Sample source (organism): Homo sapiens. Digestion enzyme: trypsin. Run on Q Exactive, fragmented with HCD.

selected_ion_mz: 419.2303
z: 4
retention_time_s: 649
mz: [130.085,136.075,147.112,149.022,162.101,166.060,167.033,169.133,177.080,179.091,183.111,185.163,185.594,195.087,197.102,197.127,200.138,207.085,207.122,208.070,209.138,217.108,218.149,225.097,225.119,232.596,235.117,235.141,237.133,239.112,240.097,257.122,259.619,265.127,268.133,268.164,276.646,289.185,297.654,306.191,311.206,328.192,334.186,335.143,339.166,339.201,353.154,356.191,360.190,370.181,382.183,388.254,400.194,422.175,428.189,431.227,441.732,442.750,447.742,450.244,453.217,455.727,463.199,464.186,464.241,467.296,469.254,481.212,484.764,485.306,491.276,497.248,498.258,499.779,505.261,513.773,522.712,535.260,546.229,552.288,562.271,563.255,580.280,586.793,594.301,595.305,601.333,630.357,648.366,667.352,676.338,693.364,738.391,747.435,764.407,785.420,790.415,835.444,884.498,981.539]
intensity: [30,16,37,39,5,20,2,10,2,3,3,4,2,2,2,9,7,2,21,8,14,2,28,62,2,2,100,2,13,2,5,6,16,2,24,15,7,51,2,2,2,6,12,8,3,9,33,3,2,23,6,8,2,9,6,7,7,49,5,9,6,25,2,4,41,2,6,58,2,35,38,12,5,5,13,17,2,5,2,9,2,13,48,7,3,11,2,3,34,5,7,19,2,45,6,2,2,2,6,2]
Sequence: SHQQVIPHVYPVAAK, 99%
Chemical formula: C77H120N22O20 | Monoisotopic mass: 1672.9049 Da | Precursor error: -7.7 ppm | Matched intensity: 79% | Backbone bonds with an ion: 13 of 14 | Measured neutral mass: 1672.892 Da | Cleavage: one end was not made by the enzyme | Order not fixed by the main ion series: S1-H2
Ion assignments: y1-NH3 (130.09), Imm-Y (136.08), y1 (147.11), internal PV-CO (169.13), b3 2+ (177.08), a2 (197.10), internal PV (197.13), y2-H2O (200.14), b2-H2O (207.09), internal PH-CO (207.12), internal HV-CO (209.14), y2 (218.15), b2 (225.10), b4-NH3 2+ (232.60), internal PH (235.12), internal HV (237.13), internal QQ (257.12), internal PVA (268.16), y3 (289.19), internal PHV (334.19), b3-H2O (335.14), internal PVAA (339.20), b3 (353.15), internal QQV (356.19), internal VYP (360.19), y4 (388.25), internal HVY (400.19), internal YPVA (431.23), y8 2+ (442.75), a4 (453.22), b8-NH3 2+ (455.73), b4-H2O (463.20), b4-NH3 (464.19), b8 2+ (464.24), b4 (481.21), y5 (485.31), y9 2+ (491.28), internal PHVY (497.25), b9-NH3 2+ (505.26), b9 2+ (513.77), a5 (552.29), b5-H2O (562.27), b5-NH3 (563.26), b5 (580.28), b10-NH3 2+ (586.79), internal PHVYP (594.30), b10 2+ (595.31), y6 (648.37), b6-NH3 (676.34), b6 (693.36), y7 (747.44), b14 2+ (764.41), y14-NH3 2+ (785.42), b7 (790.42), y8 (884.50), y9 (981.54)